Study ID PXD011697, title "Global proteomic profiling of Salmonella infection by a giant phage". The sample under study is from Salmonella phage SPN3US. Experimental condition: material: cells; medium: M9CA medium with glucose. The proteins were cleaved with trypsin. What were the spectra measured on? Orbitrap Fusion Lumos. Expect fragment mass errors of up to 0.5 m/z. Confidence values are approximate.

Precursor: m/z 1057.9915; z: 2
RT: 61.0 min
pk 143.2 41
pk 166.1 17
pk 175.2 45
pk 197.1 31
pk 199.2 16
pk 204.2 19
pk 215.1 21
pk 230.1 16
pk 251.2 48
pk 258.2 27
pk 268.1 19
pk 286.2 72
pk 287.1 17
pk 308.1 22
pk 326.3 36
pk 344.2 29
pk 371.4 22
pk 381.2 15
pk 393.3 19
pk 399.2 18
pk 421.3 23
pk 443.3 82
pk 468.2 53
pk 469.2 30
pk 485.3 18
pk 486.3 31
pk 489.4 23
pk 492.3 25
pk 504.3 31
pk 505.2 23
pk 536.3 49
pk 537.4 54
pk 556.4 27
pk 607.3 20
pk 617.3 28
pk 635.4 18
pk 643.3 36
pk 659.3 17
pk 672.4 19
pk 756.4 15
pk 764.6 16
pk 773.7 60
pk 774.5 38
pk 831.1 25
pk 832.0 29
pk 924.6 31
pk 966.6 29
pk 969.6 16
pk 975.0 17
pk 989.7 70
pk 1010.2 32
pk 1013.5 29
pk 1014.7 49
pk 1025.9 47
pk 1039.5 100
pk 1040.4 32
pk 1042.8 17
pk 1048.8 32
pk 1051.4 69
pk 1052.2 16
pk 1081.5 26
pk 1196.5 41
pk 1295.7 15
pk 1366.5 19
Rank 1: IHGLADC[Carbamidomethyl]M[Oxidation]QGEMISLPGNR [leaning, 80%]; or IHGLADC[Carbamidomethyl]MQGEM[Oxidation]ISLPGNR [doubtful, 20%]
Interpreted peaks (top candidate):
m/z 175.2: y1
m/z 443.3: y4
m/z 556.4: y5
m/z 643.3: y6
m/z 756.4: y7
m/z 537.4: y10 2+
m/z 251.2: b2
m/z 308.1: b3
m/z 421.3: b4
m/z 492.3: b5
m/z 607.3: b6
m/z 1081.5: b10-H2O
m/z 393.3: a4
m/z 1048.8: parent-H2O 2+